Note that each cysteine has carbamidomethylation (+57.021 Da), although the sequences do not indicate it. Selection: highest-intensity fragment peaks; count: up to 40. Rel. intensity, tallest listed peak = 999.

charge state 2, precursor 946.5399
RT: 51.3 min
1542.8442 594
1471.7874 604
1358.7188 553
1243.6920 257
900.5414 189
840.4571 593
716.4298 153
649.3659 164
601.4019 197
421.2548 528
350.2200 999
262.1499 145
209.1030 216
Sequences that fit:
1) VLHALDSQQAIDLLISR - 90%
Elemental formula: C83H142N24O26; Calculated monoisotopic mass: 1891.0527 Da; Share of listed intensity explained: 100%; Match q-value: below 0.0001; Protein match: Transcription termination factor Rho (rho, A0A9R0P577); Organism: Amycolatopsis mediterranei
Labelled peaks: 262.1499 -> y2, 601.4019 -> y5, 716.4298 -> y6, 900.5414 -> y8, 1243.6920 -> y11, 1358.7188 -> y12, 1471.7874 -> y13, 1542.8442 -> y14, 840.4571 -> y15++, 350.2200 -> b3, 421.2548 -> b4, 649.3659 -> b6, 209.1030 -> internal-HA

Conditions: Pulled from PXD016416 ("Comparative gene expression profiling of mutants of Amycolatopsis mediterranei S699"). Source species: Amycolatopsis mediterranei S699. The proteins were cleaved with trypsin. Data were collected on Q Exactive.